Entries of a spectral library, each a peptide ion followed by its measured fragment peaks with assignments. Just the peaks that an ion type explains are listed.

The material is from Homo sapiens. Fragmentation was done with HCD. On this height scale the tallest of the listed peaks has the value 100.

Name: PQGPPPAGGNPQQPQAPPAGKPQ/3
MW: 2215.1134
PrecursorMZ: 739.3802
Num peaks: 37
101.072 10 immonium Q
127.087 20 GP-CO internal
147.077 8 y1
155.082 16 GP internal
167.118 6 PP-CO internal
195.114 11 PP internal
198.125 9 a2
226.119 66 b2
244.130 42 y2
252.135 5 GPP internal
266.114 5 b3-NH3
283.141 10 b3
283.177 8 GKP internal
297.156 24 PQA internal
299.172 9 y6^2
323.173 5 PPAG internal
347.698 26 y7^2
354.178 26 PQQ internal
354.216 10 y3-H2O
380.195 7 b4
420.225 3 PPPAG internal
451.267 49 PPAGK internal
477.246 7 b5
494.237 7 PPAGGN internal
495.773 14 y10^2
597.335 16 y6
645.338 10 b7
694.389 100 y7
702.357 6 b8
765.427 18 y8
856.393 15 b10-NH3
873.423 62 b10
973.517 6 y10-NH3
990.537 62 y10
1098.530 12 b12
1209.563 9 b13-NH3
1226.590 23 b13
Estimated confidence: very high

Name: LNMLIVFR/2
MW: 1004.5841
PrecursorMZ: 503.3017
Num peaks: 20
120.081 42 immonium F
158.094 3 y1-NH3
175.119 29 y1
200.140 3 a2
211.108 20 b2-NH3
217.137 10 ML-CO internal
218.096 3 NM-CO internal
228.135 64 b2
245.133 4 ML internal
246.091 4 NM internal
305.162 10 y2-NH3
322.188 8 y2
342.149 12 b3-NH3
359.176 24 b3
404.228 4 y3-NH3
421.257 35 y3
534.342 100 y4
647.426 67 y5
778.468 75 y6
892.509 30 y7
Estimated confidence: very high